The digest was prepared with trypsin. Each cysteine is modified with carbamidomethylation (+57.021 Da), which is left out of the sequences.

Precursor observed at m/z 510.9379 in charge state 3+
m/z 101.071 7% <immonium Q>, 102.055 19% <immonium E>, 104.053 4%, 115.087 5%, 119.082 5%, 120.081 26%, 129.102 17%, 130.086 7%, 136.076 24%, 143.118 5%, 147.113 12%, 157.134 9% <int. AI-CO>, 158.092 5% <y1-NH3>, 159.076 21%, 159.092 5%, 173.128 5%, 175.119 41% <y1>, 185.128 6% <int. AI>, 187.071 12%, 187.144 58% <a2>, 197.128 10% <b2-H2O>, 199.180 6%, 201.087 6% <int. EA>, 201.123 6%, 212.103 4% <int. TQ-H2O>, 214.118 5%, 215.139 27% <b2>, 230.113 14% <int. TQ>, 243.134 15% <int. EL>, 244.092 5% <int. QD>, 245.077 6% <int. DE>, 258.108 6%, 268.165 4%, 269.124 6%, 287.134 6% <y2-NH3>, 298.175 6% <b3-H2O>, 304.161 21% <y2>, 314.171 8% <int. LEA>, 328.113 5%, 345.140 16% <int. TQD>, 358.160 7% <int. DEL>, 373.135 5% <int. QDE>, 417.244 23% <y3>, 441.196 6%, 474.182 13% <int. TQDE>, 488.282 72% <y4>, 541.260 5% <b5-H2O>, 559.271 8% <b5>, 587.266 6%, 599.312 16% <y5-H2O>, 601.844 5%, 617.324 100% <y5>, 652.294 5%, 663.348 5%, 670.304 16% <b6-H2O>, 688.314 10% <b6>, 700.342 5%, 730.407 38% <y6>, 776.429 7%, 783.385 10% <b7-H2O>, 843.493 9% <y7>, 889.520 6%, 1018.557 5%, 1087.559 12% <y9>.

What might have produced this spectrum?
TITQDELLEAIER
Posterior probability: 0.99
Not ruled out: -

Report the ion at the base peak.
The ion y5 gives the peak at m/z 617.324; it corresponds to the last 5 residues (EAIER), charge 1+.

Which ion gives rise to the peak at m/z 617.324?
You are looking at y5 at m/z 617.324, which corresponds to the last 5 residues (EAIER), charge 1+.

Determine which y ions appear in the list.
y1, y2, y3, y4, y5, y6, y7 and y9.

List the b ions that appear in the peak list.
b2, b5 and b6.